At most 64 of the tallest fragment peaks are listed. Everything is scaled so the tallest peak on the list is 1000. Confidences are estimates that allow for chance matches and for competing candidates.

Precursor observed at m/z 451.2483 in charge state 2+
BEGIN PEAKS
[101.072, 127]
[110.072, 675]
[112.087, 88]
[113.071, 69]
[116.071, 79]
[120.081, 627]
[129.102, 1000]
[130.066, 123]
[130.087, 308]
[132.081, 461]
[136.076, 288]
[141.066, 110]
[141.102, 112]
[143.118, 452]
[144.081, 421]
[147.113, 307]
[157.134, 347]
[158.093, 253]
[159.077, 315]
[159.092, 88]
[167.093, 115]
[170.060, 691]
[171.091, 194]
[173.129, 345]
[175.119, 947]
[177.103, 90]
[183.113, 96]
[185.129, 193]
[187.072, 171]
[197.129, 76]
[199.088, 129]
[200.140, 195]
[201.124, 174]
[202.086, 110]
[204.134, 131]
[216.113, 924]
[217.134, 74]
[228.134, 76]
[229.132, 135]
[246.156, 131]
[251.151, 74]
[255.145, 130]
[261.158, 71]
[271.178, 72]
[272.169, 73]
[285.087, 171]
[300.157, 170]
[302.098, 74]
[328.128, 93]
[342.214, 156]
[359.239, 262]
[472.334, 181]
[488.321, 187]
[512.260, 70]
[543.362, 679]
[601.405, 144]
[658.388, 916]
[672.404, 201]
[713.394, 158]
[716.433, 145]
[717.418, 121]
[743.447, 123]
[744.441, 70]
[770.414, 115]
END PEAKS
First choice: [Carbamidomethyl]-WDAILAR 0.60; alternatively another sequence or form 0.40
Identified fragments:
175.12,y1
246.16,y2
359.24,y3
543.36,y5
658.39,y6
158.09,y1-17
229.13,y2-17
342.21,y3-17
216.11,a1
300.16,DAI internal
112.09,imm(R-17)
159.09,imm(W)

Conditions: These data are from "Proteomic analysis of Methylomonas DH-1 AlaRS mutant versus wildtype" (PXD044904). Organism of origin: Methylomonas sp. The study asks why a single-point mutation (L219M) in alanyl-tRNA synthetase raises lactate tolerance in the methanotroph Methylomonas sp. DH-1. Whole-cell proteomes of strains carrying wild-type AlaRS or AlaRS L219M were compared under normal growth and lactate stress. The sample: strain: DH-1; material: cells; medium: nitrate mineral salts medium with 20% methane. Cleavage enzyme: trypsin. The measurements used Q Exactive Plus as the mass spectrometer and HCD for fragmentation.